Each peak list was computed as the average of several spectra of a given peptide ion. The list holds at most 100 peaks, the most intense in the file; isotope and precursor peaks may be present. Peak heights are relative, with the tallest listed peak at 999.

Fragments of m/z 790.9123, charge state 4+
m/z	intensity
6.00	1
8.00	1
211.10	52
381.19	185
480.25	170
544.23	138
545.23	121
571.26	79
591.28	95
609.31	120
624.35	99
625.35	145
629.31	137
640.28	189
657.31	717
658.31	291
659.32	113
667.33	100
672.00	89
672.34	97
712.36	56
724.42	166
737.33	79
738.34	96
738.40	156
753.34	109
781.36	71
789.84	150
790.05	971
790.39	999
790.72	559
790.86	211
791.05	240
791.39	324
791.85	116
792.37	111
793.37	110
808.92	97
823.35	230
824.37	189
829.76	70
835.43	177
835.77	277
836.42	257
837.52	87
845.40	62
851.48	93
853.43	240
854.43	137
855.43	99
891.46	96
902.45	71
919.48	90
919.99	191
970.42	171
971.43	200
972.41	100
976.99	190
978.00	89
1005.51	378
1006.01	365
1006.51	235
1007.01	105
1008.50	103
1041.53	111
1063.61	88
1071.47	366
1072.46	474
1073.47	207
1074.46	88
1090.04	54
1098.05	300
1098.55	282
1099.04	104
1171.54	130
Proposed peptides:
  AADTANIPVINAGDGPGQHPTQALLDVYTIK 0.90
Chemical formula: C139H222N38O46
Calculated mass: 3159.6200 Da
Intensity explained: 37%
Bond coverage: 9 of 30
Interpreted peaks:
544.23	b6
624.35	y11-NH3++
629.31	a7
640.28	b7-NH3
657.31	b7
658.31	b7 M+1
659.32	b7 M+2
737.33	b8-NH3
738.40	y6
835.43	y24+++
835.77	y24+++ M+1
851.48	y7
853.43	b9
854.43	b9 M+1
855.43	b9 M+2
919.48	y17++
919.99	y17++ M+1
976.99	y18++
1005.51	y19++
1006.01	y19++ M+1
1006.51	y19++ M+2
1007.01	y19++ M+3
1098.05	y21++
1098.55	y21++ M+1
1099.04	y21++ M+2

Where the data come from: Sample from Zea mays. Fragmentation = CID.